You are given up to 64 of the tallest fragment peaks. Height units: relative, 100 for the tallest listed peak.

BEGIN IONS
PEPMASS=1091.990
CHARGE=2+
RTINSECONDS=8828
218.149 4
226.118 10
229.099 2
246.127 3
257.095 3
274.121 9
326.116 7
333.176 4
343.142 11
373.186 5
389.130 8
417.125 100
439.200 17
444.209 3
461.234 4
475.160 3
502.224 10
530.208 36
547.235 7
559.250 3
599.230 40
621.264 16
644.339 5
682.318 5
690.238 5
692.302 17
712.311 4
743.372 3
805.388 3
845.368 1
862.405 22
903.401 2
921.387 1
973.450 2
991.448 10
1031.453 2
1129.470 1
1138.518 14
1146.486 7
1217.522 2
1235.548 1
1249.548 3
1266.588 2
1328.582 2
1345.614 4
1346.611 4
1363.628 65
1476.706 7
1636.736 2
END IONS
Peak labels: 218.15: y(2) | 333.18: y(3) | 461.23: y(4) | 621.26: y(5) | 692.30: y(6) | 805.39: y(7) | 862.41: y(8) | 991.45: y(9) | 1138.52: y(10) | 1363.63: y(12) | 682.32: y(12)²⁺ | 1476.71: y(13) | 1636.74: y(14) | 274.12: b(2) | 547.24: b(4) | 444.21: y(4)-NH3 | 1249.55: y(11)-NH3 | 1345.61: y(12)-H2O | 1346.61: y(12)-NH3 | 246.13: a(2) | 226.12: int(PQ) | 373.19: int(PQF) | 475.16: int(AC(+57.02)QD) | 559.25: int(PQFEG)
Peptide call: C(+57.02)LC(+57.02)LC(+57.02)LPQFEGLAC(+57.02)QDAK (confidence 99%)
Cleavages seen: 13 of 17; Organism: Salmo salar; Precursor neutral mass: 2181.965 Da

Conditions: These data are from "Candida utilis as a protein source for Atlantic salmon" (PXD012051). Organism of origin: Salmo salar. Atlantic salmon were fed a fishmeal control diet or diets with soybean meal and/or Candida utilis yeast to study distal intestine responses and plasma proteome changes. Plasma from four fish per diet (fishmeal, soybean meal, soybean meal plus 200 g/kg C. utilis, fishmeal plus 200 g/kg C. utilis) was sampled after 30 days of feeding and analysed by label-free proteomics. Conditions of this sample: material: blood plasma. The proteins underwent trypsin digestion. Data acquired on Q Exactive.